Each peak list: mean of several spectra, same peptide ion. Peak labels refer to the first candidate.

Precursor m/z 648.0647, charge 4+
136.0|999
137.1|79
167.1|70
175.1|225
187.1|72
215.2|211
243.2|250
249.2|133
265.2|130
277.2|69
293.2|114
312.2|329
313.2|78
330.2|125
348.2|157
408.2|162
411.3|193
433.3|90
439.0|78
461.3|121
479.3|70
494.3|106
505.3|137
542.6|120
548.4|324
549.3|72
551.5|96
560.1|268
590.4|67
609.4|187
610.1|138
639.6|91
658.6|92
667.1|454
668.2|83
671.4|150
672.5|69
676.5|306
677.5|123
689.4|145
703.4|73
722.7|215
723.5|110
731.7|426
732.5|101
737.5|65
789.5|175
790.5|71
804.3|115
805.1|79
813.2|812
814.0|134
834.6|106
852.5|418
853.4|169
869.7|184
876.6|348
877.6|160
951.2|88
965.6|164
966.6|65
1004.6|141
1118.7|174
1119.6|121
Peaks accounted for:
175.1,y1 +R
312.2,y2 +H
411.3,y3 +V
548.4,y4 +H
676.5,y5 +Q
789.5,y6 +I
876.6,y7 +S
1004.6,y8 +Q
1118.7,y9 +N
560.1,y9^2
609.4,y10^2 +V
667.1,y11^2 +D
731.7,y12^2 +E
813.2,y13^2 +Y
542.6,y13^3
869.7,y14^2 +I
951.2,y15^2 +Y
243.2,b2 +LE
505.3,b4 +FD
689.4,b6 +PS
852.5,b7 +Y
965.6,b8 +I
671.4,b6-H2O
215.2,a2
136.0,imm Y
549.3,y4+i
672.5,b6-H2O+i
677.5,y5+i
790.5,y6+i
853.4,b7+i
877.6,y7+i
966.6,b8+i
1119.6,y9+i
Peptide: LEFDPSYIYEDVNQSIQHVHR
Confidence in the match: 0.99
Not ruled out: none found
Modifications: none; Theoretical neutral mass: 2588.2296 Da

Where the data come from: The sample analysed here came from Zea mays. Precursor fragmentation: HCD. Fragment tolerance: 0.5 m/z.